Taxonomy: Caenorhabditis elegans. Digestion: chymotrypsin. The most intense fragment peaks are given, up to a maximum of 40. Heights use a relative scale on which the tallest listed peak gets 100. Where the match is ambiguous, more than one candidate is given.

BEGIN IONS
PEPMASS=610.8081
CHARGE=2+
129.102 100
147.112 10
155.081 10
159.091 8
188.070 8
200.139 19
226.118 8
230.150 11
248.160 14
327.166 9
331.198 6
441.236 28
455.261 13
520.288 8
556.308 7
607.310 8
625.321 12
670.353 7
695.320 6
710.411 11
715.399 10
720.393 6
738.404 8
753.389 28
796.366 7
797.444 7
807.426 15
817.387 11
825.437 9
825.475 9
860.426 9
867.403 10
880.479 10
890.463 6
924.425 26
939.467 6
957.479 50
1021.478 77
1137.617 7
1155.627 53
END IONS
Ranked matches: {"AKPGATKTNM(ox)W": 0.99}
Modifications: oxidation on M10
Molecular formula: C53H85N15O16S
Cleavages seen: 5 of 10
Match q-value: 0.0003
Organism: Caenorhabditis elegans
Neutral mass: 1219.602 Da
Order not fixed by the main ion series: A1-K2, K7-W11
Ions assigned: 695.320 [y5], 796.366 [y6], 867.403 [y7], 924.425 [y8], 1021.478 [y9], 200.139 [b2], 860.426 [y8-CH4SO], 957.479 [y9-CH4SO], 226.118 [PGA internal], 327.166 [PGAT internal], 331.198 [TKT internal], 455.261 [PGATK internal], 556.308 [PGATKT internal], 159.091 [immonium W]